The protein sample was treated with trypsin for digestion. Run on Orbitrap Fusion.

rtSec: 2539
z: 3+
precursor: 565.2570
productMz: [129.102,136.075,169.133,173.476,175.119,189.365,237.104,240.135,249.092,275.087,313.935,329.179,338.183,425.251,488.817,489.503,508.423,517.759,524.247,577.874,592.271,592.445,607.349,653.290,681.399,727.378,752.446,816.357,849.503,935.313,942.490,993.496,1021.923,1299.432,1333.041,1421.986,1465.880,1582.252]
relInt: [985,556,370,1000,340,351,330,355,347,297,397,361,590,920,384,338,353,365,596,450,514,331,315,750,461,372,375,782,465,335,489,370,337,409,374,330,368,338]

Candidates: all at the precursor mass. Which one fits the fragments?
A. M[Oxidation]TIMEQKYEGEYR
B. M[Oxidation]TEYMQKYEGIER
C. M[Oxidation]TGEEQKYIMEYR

A, namely M[Oxidation]TIMEQKYEGEYR.

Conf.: probable, 95%
Matched peaks: y6 (816.357), y5 (653.290), y4 (524.247), y2 (338.183), immonium Y (136.075), y9-H2O++ (592.271), b2 (249.092), y1 (175.119)